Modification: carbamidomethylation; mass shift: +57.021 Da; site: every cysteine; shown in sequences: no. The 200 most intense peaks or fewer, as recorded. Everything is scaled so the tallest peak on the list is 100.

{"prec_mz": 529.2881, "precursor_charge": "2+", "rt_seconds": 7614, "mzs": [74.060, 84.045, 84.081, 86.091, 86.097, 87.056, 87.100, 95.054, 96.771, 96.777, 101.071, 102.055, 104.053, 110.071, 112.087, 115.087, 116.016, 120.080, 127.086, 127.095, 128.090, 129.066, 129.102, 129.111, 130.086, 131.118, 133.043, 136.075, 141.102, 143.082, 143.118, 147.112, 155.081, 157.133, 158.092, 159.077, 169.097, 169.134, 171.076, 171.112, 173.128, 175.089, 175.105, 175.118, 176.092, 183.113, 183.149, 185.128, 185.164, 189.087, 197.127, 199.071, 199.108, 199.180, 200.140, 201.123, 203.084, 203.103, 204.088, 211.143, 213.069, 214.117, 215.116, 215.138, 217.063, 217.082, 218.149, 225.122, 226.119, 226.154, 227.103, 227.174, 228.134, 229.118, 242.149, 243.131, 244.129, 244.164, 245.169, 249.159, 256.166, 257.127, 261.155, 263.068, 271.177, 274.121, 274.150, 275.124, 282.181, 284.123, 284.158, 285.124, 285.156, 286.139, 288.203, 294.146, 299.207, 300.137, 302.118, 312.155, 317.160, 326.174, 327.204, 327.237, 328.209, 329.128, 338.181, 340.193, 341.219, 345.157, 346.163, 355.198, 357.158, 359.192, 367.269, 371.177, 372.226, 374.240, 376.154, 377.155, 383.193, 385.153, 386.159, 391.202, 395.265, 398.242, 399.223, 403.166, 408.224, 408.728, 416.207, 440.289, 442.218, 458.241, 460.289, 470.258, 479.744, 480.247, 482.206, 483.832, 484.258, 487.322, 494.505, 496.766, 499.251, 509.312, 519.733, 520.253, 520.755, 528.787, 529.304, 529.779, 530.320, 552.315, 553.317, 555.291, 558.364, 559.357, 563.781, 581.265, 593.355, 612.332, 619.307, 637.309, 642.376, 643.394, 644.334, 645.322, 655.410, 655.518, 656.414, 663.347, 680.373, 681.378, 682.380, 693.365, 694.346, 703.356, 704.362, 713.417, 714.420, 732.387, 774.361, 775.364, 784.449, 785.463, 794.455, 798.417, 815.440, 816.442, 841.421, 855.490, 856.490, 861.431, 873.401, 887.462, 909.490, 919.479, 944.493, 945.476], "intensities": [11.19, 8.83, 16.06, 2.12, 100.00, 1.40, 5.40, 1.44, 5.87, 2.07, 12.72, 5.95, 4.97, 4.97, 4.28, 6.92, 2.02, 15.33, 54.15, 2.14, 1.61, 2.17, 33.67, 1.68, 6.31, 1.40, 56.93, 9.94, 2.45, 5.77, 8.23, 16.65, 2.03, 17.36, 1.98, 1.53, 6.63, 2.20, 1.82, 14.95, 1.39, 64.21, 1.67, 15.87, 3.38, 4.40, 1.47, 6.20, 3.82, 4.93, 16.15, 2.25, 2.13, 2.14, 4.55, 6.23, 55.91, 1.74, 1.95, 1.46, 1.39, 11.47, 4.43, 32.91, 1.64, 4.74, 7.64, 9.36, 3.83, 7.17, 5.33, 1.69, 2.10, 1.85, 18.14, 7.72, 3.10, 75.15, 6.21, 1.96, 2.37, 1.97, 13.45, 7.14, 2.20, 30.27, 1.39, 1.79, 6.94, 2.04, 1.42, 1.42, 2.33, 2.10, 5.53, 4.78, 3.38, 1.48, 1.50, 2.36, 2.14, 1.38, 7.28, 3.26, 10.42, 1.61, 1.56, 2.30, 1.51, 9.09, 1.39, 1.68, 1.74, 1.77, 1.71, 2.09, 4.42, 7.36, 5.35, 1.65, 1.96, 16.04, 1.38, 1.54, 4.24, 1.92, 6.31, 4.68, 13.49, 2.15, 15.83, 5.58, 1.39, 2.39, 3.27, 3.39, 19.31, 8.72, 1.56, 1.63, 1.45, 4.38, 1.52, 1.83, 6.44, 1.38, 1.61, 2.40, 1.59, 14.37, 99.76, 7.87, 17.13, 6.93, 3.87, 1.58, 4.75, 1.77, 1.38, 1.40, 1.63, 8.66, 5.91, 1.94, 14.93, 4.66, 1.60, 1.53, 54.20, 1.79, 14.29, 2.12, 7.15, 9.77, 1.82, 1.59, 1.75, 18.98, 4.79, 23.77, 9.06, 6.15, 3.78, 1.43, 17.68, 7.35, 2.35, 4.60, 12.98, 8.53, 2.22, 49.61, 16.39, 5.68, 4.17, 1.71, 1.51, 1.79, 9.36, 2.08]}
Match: ELCPALLNK
How sure: 0.99
Other candidates: n/a
Elemental formula: C46H80N12O14S; Share of listed intensity explained: 34%; Cleavages seen: 7 of 8; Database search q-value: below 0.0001; Precursor neutral mass: 1056.562 Da
Ions assigned:
- y1, 147.112
- y2, 261.155
- y3, 374.240
- y4, 487.322
- y4 2+, 244.164
- y5, 558.364
- y6, 655.410
- y6 2+, 328.209
- y7, 815.440
- y7 2+, 408.224
- b2, 243.131
- b3, 403.166
- y1-H2O, 129.102
- y1-NH3, 130.086
- y2-NH3, 244.129
- y7-NH3, 798.417
- b2-H2O, 225.122
- b3-H2O, 385.153
- b4-H2O, 482.206
- a1, 102.055
- a2, 215.138
- int PAL, 282.181
- int CPA, 329.128
- int LLN, 341.219
- int PALL, 395.265
- imm(E-H2O), 84.045
- imm(K-NH3), 84.081
- imm(L/I), 86.097
- imm(N), 87.056
- imm(C(cam)), 133.043
- imm(L/I) isotope, 87.100
- b3-H2O isotope, 386.159
- y7 2+ isotope, 408.728
- y6 isotope, 656.414
- y7 isotope, 816.442

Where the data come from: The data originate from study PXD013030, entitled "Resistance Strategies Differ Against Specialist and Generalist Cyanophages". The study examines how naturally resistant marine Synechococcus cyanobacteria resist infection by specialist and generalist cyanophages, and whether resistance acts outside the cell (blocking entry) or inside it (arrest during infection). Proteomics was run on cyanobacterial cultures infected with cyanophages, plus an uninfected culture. Proteolysis was carried out with trypsin. Recorded with HCD fragmentation (instrument: Q Exactive).